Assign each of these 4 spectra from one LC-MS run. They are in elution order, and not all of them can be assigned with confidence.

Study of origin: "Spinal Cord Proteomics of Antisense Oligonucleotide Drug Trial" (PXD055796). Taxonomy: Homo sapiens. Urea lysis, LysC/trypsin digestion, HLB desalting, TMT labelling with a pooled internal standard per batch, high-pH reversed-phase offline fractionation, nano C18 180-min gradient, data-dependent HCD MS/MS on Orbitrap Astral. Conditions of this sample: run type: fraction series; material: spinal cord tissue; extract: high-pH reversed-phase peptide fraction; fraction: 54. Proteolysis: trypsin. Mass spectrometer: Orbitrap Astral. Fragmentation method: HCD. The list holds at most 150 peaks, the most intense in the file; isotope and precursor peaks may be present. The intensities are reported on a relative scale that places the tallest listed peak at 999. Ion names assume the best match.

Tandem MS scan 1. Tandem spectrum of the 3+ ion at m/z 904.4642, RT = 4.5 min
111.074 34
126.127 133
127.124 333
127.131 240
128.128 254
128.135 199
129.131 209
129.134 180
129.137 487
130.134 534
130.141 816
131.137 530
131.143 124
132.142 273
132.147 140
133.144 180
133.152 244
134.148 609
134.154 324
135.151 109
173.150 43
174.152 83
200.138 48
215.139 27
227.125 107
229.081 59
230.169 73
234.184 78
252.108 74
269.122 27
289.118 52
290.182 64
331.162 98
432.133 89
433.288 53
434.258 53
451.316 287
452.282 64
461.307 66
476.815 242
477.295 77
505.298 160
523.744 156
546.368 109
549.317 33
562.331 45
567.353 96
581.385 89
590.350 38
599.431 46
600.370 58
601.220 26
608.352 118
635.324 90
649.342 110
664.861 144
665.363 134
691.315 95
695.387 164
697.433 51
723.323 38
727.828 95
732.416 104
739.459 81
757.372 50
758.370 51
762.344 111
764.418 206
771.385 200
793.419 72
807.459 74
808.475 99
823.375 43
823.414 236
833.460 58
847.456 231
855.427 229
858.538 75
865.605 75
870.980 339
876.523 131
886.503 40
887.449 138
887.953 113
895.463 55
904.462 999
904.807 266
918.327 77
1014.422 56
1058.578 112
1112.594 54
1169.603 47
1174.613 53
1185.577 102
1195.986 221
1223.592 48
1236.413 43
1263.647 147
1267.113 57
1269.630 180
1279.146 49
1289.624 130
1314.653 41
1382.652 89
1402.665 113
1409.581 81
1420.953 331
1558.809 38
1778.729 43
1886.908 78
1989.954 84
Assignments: 451.316: y1 | 695.387: y3 | 808.475: y4 | 1382.652: y9 | 433.288: b2++ | 476.815: b3++ | 1558.809: b8 | 823.414: b9++ | 549.317: y2-NH3 | 771.385: b8-NH3++ | 1886.908: b11-NH3 | 904.462: prec+++ | 126.127: tag reporter | 127.124: tag reporter | 127.131: tag reporter | 128.128: tag reporter | 128.135: tag reporter | 129.131: tag reporter | 129.134: tag reporter | 129.137: tag reporter | 130.134: tag reporter | 130.141: tag reporter | 131.137: tag reporter | 131.143: tag reporter | 132.142: tag reporter | 132.147: tag reporter | 133.144: tag reporter | 133.152: tag reporter | 134.148: tag reporter | 134.154: tag reporter | 135.151: tag reporter
Shortlist:
* [TMTpro]-K[TMTpro]QSFDDNDSEELEDK[TMTpro]: confident, 98%
Precursor error: -1.8 ppm
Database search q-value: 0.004

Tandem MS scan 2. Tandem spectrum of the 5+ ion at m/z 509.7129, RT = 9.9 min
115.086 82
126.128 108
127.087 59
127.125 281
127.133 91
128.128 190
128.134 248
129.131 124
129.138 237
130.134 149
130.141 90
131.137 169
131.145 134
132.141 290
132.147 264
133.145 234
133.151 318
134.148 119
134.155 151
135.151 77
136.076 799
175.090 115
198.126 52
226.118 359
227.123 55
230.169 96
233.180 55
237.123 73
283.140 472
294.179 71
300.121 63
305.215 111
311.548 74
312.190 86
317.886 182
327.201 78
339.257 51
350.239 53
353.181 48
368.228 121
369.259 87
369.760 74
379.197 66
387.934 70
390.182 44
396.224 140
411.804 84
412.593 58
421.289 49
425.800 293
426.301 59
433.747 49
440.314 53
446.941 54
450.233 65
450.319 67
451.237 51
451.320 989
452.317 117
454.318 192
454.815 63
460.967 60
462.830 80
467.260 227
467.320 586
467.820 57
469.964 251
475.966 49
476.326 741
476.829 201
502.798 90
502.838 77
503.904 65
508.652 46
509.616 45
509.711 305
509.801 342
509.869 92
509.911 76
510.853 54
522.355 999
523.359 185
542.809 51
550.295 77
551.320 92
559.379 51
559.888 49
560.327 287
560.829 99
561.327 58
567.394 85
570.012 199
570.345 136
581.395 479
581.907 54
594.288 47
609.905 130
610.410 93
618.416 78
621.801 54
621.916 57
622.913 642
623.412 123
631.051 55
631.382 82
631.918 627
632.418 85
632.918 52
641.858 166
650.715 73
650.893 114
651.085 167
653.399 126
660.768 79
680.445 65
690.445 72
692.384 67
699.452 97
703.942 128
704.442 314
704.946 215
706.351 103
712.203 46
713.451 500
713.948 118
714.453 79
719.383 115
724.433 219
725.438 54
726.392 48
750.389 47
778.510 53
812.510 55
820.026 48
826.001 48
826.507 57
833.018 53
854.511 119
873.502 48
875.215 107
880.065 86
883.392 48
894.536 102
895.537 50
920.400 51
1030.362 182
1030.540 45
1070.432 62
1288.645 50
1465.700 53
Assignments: 451.320: y1 | 522.355: y2 | 653.399: y3 | 327.201: y3++ | 724.433: y4 | 894.536: y6 | 560.327: y8++ | 641.858: y9++ | 692.384: y10++ | 369.259: b1++ | 425.800: b2++ | 476.326: b3++ | 581.395: b5++ | 631.918: b6++ | 713.451: b7++ | 826.001: b9++ | 854.511: b10++ | 467.320: b3-H2O++ | 622.913: b6-H2O++ | 704.442: b7-H2O++ | 509.711: prec^5 | 226.118: int PQ | 283.140: int PQG | 294.179: int LTP-H2O | 312.190: int LTP | 396.224: int PQGL | 467.260: int PQGLA | 136.076: Imm-Y | 305.215: intact tag | 126.128: tag reporter | 127.125: tag reporter | 127.133: tag reporter | 128.128: tag reporter | 128.134: tag reporter | 129.131: tag reporter | 129.138: tag reporter | 130.134: tag reporter | 130.141: tag reporter | 131.137: tag reporter | 131.145: tag reporter | 132.141: tag reporter | 132.147: tag reporter | 133.145: tag reporter | 133.151: tag reporter | 134.148: tag reporter | 134.155: tag reporter | 135.151: tag reporter | 227.123: int PQ M+1 | 369.760: b1++ M+1 | 426.301: b2++ M+1 | 467.820: b3-H2O++ M+1 | 476.829: b3++ M+1 | 509.911: prec^5 M+1 | 523.359: y2 M+1 | 560.829: y8++ M+1 | 561.327: y8++ M+2 | 623.412: b6-H2O++ M+1 | 632.418: b6++ M+1 | 632.918: b6++ M+2 | 704.946: b7-H2O++ M+1 | 713.948: b7++ M+1 | 714.453: b7++ M+2 | 725.438: y4 M+1 | 826.507: b9++ M+1 | 895.537: y6 M+1
Shortlist:
* [TMTpro]-K[TMTpro]LTPITYPQGLAMAK[TMTpro]: confident, 99%
Precursor error: -2.0 ppm
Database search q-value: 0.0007

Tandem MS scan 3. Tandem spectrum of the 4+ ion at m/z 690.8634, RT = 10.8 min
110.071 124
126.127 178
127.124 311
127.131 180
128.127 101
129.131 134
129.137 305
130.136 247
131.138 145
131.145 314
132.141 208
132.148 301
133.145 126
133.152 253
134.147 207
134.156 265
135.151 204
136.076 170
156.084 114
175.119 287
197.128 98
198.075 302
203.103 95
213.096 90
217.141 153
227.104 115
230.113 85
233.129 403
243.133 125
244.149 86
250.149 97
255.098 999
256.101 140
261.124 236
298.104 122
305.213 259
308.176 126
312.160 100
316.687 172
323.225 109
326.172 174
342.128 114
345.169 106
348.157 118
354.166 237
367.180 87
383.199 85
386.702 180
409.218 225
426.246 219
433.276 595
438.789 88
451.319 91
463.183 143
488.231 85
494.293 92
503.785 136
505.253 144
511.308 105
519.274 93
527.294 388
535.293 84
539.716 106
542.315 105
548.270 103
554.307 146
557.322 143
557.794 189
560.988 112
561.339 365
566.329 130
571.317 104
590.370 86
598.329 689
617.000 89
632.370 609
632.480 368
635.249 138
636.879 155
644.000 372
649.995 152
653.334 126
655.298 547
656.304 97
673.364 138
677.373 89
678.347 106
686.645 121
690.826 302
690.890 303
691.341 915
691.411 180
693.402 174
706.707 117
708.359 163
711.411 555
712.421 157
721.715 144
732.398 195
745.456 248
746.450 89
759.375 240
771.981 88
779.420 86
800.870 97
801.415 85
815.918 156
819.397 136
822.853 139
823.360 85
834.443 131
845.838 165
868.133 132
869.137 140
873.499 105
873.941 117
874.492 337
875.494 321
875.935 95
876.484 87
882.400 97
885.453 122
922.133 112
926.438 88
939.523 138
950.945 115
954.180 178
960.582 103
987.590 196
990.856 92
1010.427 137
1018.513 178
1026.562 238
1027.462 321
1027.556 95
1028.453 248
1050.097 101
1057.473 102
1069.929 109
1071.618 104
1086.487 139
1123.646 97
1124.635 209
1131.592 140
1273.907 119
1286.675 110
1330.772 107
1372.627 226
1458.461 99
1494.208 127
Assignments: 175.119: y1 | 426.246: y4 | 527.294: y5 | 598.329: y6 | 711.411: y7 | 939.523: y9 | 1026.562: y10 | 1286.675: y12 | 708.359: y13++ | 433.276: b1 | 561.339: b2 | 632.370: b3 | 745.456: b4 | 874.492: b5 | 987.590: b6 | 409.218: y4-NH3 | 693.402: y7-H2O | 1071.618: b7-NH3 | 348.157: int PYS | 463.183: int PYSD | 136.076: Imm-Y | 305.213: intact tag | 126.127: tag reporter | 127.124: tag reporter | 127.131: tag reporter | 128.127: tag reporter | 129.131: tag reporter | 129.137: tag reporter | 130.136: tag reporter | 131.138: tag reporter | 131.145: tag reporter | 132.141: tag reporter | 132.148: tag reporter | 133.145: tag reporter | 133.152: tag reporter | 134.147: tag reporter | 134.156: tag reporter | 135.151: tag reporter | 712.421: y7 M+1 | 875.494: b5 M+1
Shortlist:
* [TMTpro]-QQAIELTQEEPYSDIIATPGPR: confident, 99%
Precursor error: -2.1 ppm
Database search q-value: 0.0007

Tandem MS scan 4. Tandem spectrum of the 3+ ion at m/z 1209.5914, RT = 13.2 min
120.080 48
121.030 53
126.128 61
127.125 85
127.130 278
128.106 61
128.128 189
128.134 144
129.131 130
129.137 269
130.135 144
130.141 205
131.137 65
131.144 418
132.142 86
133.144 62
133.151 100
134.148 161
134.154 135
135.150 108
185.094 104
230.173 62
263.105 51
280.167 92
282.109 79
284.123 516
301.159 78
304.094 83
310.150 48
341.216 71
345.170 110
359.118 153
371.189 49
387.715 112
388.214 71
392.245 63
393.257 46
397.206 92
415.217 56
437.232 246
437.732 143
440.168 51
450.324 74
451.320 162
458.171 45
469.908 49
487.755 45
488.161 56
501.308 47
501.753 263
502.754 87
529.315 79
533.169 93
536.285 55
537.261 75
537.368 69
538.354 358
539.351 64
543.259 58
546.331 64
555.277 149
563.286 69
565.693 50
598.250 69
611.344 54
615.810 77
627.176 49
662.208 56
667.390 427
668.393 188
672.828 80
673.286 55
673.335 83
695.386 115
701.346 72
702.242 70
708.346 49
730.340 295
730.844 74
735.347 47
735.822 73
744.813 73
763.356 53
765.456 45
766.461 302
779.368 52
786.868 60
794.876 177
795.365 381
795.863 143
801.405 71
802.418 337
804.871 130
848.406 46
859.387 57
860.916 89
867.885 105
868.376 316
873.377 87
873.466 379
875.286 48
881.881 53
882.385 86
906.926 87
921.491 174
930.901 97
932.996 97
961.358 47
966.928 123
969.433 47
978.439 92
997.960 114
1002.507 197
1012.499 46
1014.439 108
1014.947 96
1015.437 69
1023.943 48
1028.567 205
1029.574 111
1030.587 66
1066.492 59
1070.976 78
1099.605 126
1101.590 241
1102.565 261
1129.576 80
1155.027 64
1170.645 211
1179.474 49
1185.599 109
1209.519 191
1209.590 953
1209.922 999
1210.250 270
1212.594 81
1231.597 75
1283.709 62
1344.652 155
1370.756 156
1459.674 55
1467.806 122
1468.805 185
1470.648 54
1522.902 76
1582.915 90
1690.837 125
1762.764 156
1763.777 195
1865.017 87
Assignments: none
Shortlist: no confident match